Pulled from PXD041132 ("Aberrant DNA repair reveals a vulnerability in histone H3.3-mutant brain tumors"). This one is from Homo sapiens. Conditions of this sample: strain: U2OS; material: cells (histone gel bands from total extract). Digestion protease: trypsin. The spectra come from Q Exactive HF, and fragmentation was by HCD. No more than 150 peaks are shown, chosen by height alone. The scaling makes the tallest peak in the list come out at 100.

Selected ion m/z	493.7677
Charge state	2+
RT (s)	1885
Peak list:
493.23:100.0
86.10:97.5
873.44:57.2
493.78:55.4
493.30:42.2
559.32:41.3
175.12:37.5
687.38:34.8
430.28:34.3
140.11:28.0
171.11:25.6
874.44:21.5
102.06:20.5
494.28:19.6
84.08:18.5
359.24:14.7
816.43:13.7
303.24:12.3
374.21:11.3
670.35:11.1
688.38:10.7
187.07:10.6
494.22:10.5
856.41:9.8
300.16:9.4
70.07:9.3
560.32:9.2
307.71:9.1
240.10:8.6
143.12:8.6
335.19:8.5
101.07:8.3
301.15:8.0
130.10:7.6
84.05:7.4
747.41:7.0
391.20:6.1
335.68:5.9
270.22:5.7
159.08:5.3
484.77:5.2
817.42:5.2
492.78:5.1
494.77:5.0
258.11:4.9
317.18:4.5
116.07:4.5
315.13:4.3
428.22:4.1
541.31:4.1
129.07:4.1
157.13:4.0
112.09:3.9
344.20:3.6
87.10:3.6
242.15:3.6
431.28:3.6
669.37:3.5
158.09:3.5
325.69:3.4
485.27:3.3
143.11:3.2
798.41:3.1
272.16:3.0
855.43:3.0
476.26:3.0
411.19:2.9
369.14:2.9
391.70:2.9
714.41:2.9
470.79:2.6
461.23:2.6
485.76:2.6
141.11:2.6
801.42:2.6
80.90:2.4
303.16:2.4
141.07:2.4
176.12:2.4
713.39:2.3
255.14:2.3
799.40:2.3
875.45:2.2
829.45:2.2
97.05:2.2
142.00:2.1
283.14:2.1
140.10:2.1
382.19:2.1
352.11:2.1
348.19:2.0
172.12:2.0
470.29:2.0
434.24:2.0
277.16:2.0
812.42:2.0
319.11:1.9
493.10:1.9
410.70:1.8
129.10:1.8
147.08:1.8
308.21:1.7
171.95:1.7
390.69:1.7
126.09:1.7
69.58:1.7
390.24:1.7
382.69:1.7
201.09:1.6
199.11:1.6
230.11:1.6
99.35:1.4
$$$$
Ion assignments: 84.05 imm. E-H2O; 86.10 imm. L/I; 87.10 imm. L/I 13C; 101.07 imm. Q; 102.06 imm. E; 112.09 imm. R-NH3; 143.12 a2; 158.09 y1-NH3; 159.08 GE-CO internal; 171.11 b2; 172.12 b2 13C; 175.12 y1; 176.12 y1 13C; 187.07 GE internal; 201.09 EA internal; 230.11 EQ-CO internal; 240.10 EQ-H2O internal; 258.11 EQ internal; 272.16 a3; 300.16 b3; 315.13 GEQ internal; 335.19 y5-H2O^2; 335.68 y5-NH3^2; 344.20 y5^2; 359.24 y2; 411.19 b4-NH3; 428.22 b4; 430.28 y3; 431.28 y3 13C; 484.77 p-H2O^2; 485.27 p-H2O^2 13C; 541.31 y4-H2O; 559.32 y4; 560.32 y4 13C; 669.37 y5-H2O; 670.35 y5-NH3; 687.38 y5; 688.38 y5 13C; 798.41 y6-H2O; 799.40 y6-NH3; 812.42 b7; 816.43 y6; 855.43 y7-H2O; 856.41 y7-NH3; 873.44 y7; 874.44 y7 13C; 875.45 y7 13C2
Leading candidate: LGEQEAK(+56.03)R, 0.90
Precursor mass error: +1.6 ppm
Share of listed intensity explained: 55%
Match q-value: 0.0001
Protein's organism: Homo sapiens